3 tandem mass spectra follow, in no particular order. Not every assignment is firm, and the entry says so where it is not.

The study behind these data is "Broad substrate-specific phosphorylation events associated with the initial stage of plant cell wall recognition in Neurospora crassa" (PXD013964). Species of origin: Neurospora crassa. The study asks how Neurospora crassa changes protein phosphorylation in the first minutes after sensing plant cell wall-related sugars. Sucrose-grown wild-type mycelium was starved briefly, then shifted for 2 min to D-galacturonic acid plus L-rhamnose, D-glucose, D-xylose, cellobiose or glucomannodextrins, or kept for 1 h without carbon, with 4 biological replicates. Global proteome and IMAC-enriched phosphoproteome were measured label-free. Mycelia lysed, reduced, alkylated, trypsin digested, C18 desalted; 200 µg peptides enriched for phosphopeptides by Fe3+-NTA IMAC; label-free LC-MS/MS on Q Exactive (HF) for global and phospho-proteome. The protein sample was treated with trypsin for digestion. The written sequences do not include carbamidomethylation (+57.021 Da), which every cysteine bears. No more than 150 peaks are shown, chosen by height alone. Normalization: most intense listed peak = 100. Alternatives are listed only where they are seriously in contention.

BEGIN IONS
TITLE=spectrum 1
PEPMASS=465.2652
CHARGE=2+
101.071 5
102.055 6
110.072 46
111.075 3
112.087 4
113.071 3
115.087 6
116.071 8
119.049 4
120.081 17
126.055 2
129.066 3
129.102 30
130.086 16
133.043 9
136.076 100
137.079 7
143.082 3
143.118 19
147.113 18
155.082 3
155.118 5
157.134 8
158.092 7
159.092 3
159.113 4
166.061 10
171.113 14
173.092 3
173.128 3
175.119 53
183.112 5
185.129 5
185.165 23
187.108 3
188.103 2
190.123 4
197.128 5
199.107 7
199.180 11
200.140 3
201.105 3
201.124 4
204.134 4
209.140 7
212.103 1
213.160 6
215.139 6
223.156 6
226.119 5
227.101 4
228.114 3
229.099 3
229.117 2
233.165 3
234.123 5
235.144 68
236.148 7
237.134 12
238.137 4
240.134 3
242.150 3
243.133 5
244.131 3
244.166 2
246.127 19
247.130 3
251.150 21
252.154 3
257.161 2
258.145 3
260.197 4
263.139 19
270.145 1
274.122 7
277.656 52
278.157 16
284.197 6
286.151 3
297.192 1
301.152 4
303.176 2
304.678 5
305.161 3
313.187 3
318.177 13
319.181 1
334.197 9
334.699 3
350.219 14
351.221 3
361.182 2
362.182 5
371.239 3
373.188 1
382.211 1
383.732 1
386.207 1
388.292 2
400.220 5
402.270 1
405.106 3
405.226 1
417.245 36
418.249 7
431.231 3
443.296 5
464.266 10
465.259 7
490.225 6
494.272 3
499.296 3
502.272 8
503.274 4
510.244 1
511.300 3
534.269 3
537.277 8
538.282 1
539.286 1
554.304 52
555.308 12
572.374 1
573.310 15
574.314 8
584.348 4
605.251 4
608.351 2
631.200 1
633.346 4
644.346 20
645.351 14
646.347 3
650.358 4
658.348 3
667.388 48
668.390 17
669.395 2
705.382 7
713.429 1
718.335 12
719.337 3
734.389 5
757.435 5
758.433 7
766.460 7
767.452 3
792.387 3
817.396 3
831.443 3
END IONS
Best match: YVIHVE(me)R
Conf.: probable, 90%
Competing matches: none in contention
Precursor mass error: +3.0 ppm | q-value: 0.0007 | Organism: Neurospora crassa
Fragment matches:
110.072	imm H
111.075	imm H isotope
112.087	imm R-NH3
136.076	imm Y
137.079	imm Y isotope
158.092	y1-NH3
175.119	y1
185.165	int(VI-CO)
209.140	int(HV-CO)
213.160	int(VI)
215.139	int(VE(me)-CO)
223.156	int(IH-CO)
235.144	a2
236.148	a2 isotope
237.134	int(HV)
238.137	int(HV) isotope
243.133	int(VE(me))
251.150	int(IH)
252.154	int(IH) isotope
263.139	b2
277.656	y4++
278.157	y4++ isotope
301.152	y2-NH3
318.177	y2
319.181	y2 isotope
334.197	y5++
334.699	y5++ isotope
350.219	int(VIH)
351.221	int(VIH) isotope
383.732	y6++
400.220	y3-NH3
417.245	y3
418.249	y3 isotope
537.277	y4-NH3
538.282	y4-NH3 isotope
554.304	y4
555.308	y4 isotope
650.358	y5-NH3
667.388	y5
668.390	y5 isotope
669.395	y5 2nd isotope
766.460	y6

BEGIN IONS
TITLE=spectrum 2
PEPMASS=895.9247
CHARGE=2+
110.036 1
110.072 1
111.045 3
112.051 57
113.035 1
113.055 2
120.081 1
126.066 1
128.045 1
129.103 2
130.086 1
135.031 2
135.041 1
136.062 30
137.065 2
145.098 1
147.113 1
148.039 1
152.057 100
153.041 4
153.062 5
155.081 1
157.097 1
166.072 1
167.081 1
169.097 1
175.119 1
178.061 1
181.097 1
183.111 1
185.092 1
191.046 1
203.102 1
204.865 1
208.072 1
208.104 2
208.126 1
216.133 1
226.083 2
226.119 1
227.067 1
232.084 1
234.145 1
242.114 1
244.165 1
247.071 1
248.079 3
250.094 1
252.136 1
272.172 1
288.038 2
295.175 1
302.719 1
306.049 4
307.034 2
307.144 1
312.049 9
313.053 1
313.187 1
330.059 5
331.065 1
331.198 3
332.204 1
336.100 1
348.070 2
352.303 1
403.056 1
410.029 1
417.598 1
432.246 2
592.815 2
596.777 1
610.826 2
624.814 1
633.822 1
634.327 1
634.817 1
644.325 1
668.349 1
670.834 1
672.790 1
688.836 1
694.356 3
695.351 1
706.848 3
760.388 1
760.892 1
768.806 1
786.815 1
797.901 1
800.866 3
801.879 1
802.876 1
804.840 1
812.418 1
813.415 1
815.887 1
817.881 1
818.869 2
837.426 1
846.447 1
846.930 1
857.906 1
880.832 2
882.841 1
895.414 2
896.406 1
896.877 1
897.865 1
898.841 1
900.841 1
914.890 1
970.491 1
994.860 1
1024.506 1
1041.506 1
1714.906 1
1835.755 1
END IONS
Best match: ATPS(ph)PSKAGTPAPDTPSK isolated at M+1
Conf.: outside chance, 30%
Competing matches: AT(ph)PSPSKAGTPAPDTPSK isolated at M+1 - outside chance, 25%; ATPSPS(ph)KAGTPAPDTPSK isolated at M+1 - outside chance, 20%; ATPSPSKAGT(ph)PAPDTPSK isolated at M+1 - outside chance, 10%
Organism: Neurospora crassa
Fragment matches (first sequence):
129.103	y1-H2O
130.086	y1-NH3
145.098	a2
147.113	y1
155.081	b2-H2O
216.133	y2-H2O
234.145	y2
252.136	b3-H2O
313.187	y3-H2O
331.198	y3
332.204	y3 isotope
432.246	y4
644.325	y6
668.349	y14-H2O++
760.388	y16-H3PO4++
760.892	y16-H3PO4++ isotope
800.866	y16-NH3++
812.418	y8
813.415	y8 isotope
970.491	y10

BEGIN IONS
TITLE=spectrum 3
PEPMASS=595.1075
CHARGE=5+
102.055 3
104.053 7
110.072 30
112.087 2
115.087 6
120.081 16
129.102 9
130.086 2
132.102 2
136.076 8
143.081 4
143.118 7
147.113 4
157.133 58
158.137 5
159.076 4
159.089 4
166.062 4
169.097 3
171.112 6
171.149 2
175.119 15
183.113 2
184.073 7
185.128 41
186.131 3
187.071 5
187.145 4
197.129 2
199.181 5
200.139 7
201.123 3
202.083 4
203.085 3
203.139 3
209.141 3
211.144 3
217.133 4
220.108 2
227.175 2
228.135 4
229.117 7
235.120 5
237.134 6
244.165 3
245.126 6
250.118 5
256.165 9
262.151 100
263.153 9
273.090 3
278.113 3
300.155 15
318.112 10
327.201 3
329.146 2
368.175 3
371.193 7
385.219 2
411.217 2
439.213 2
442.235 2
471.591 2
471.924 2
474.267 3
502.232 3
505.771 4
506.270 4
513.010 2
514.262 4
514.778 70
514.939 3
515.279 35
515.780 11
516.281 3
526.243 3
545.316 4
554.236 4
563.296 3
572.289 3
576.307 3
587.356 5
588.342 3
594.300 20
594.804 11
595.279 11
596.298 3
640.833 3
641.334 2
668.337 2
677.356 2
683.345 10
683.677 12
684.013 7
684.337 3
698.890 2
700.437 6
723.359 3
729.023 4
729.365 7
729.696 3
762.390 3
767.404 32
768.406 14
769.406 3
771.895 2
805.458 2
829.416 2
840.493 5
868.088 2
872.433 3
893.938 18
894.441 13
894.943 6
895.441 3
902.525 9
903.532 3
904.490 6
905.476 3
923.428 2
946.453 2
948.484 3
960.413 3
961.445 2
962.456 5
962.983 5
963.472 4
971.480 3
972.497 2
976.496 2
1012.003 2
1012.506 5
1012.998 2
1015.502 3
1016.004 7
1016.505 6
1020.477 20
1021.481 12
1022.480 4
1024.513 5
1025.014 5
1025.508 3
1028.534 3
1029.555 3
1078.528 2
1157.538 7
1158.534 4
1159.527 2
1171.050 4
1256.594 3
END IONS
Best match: LAAIDAMVHPFFDELRDPSTRLPDSR isolated at M+2
Conf.: probable, 90%
Competing matches: none in contention
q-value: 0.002 | Organism: Neurospora crassa
Fragment matches:
102.055	imm E
104.053	imm M
110.072	imm H
112.087	imm R-NH3
115.087	int(AA-CO)
120.081	imm F
143.081	int(AA)
157.133	a2
158.137	a2 isotope
159.076	int(DA-CO)
175.119	y1
185.128	b2
186.131	b2 isotope
187.071	int(DA)
201.123	int(ID-CO)
203.085	int(AM)
209.141	int(VH-CO)
211.144	int(LP)
229.117	int(ID)
235.120	int(HP)
237.134	int(VH)
245.126	y2-NH3
256.165	b3
262.151	y2
263.153	y2 isotope
300.155	int(AID)
318.112	int(DAM)
368.175	int(MVH)
371.193	int(AAID)
385.219	int(LRD)
439.213	int(AMVH)
471.591	y12+++
471.924	y12+++ isotope
505.771	y9-H2O++
506.270	y9-H2O++ isotope
514.262	int(DELR)
514.778	y9++
515.279	y9++ isotope
515.780	y9++ 2nd isotope
516.281	y9++ 3rd isotope
572.289	y10++
668.337	b7-H2O
683.345	y17+++
683.677	y17+++ isotope
684.013	y17+++ 2nd isotope
829.416	y21+++
893.938	y15-NH3++
894.441	y15-NH3++ isotope
894.943	y15-NH3++ 2nd isotope
895.441	y15-NH3++ 3rd isotope
971.480	b17++
1015.502	y17-H2O++
1016.004	y17-NH3++
1016.505	y17-NH3++ isotope
1024.513	y17++
1025.014	y17++ isotope
1025.508	y17++ 2nd isotope